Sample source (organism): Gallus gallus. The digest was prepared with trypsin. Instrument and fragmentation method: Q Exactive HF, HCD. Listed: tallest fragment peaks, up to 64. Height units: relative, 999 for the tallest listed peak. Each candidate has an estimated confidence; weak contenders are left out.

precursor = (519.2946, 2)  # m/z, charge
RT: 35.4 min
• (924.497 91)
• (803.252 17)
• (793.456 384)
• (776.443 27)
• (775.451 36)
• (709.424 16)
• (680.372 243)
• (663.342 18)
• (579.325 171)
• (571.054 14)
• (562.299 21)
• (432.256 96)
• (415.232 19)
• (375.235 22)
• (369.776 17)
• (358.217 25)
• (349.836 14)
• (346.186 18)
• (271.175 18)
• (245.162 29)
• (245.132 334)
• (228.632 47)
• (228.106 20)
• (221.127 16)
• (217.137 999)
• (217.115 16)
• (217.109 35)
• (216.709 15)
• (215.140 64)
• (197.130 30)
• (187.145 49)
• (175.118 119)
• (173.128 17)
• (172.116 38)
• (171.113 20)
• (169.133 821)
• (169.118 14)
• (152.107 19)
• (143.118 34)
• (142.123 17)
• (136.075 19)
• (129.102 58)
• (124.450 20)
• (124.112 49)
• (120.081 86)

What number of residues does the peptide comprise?
It contains 9 residues.

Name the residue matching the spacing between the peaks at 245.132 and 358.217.
Observed difference: 113.085. Matching residue: leucine or isoleucine (L/I). Residue mass: 113.084.

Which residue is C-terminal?
Arginine (R)

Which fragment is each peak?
[(175.118, "y1 +R"), (375.235, "y3 +SI"), (432.256, "y4 +G"), (579.325, "y5 +F"), (680.372, "y6 +T"), (793.456, "y7 +L"), (924.497, "y8 +M"), (245.132, "b2 +IM"), (358.217, "b3 +L"), (271.175, "y2-NH3"), (415.232, "y4-NH3"), (562.299, "y5-NH3"), (775.451, "y7-H2O"), (217.137, "a2"), (187.145, "int. LT-CO"), (197.130, "int. LT-H2O"), (215.140, "int. LT"), (120.081, "imm(F)")]

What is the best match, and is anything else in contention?
1. IMLTFGSIR [high, 99%]

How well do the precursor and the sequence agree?
Calculated m/z 519.2942 implies an error of +0.7 ppm.

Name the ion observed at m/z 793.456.
m/z 793.456 is labelled y7, which refers to the last 7 residues (LTFGSIR), charge 1+.